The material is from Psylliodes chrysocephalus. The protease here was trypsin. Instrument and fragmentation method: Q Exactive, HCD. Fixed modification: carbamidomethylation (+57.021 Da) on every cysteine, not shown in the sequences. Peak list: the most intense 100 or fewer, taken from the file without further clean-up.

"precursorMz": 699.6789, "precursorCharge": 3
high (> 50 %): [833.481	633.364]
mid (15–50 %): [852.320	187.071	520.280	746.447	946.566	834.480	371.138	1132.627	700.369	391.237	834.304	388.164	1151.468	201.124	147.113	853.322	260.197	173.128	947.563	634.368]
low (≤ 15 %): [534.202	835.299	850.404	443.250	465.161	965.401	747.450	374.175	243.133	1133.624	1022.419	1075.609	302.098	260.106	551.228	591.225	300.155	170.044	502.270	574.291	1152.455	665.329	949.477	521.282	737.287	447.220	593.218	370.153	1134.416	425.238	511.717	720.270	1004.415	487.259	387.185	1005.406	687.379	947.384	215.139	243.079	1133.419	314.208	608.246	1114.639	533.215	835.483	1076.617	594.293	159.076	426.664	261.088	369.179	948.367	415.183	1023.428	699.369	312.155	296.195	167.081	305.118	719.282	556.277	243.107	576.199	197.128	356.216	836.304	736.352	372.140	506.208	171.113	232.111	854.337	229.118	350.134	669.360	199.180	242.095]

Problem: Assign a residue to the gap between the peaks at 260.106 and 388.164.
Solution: Gap: 128.058 | Match: glutamine (Q) | Residue mass: 128.059

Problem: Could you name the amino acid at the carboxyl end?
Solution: Lysine, K.

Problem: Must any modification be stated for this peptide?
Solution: No.

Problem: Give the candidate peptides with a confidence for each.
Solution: QMQYGEDLGELSLIEMLK [secure]

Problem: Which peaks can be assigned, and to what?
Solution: y1 147.11, int. GE-CO 159.08, int. LG 171.11, int. LS-CO 173.13, int. GE 187.07, int. LS 201.12, int. EL-CO 215.14, int. DL 229.12, a2 232.11, b2-H2O 242.10, b2-NH3 243.08, int. EL 243.13, b2 260.11, y2 260.20, int. EM 261.09, int. LSL-H2O 296.20, int. LGE 300.16, int. GED 302.10, int. LSL 314.21, int. YGE 350.13, int. LIE 356.22, b3-H2O 370.15, b3-NH3 371.14, b3-NH3 iso1 372.14, int. IEM 374.18, int. GELS 387.19, b3 388.16, y3 391.24, int. GEDL 415.18, int. ELSL 443.25, int. YGED 465.16, int. LIEM 487.26, y4-H2O 502.27, y4 520.28, y4 iso1 521.28, b4-H2O 533.22, b4-NH3 534.20, b4 551.23, b5-NH3 591.23, b5 608.25, y5 633.36, y5 iso1 634.37, b6-H2O 719.28, b6-NH3 720.27, b6 737.29, y6 746.45, y6 iso1 747.45, y7 833.48, b7-H2O 834.30, y7 iso1 834.48, y7 iso2 835.48, b7 852.32, b7 iso1 853.32, y8 946.57, b8-H2O 947.38, y8 iso1 947.56, b8 965.40, b9-H2O 1004.42, b9-NH3 1005.41, b9 1022.42, b9 iso1 1023.43, y9 1075.61, y9 iso1 1076.62, y10 1132.63, y10 iso1 1133.62, b10 1151.47

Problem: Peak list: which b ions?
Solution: b2, b3, b4, b5, b6, b7, b8, b9 and b10.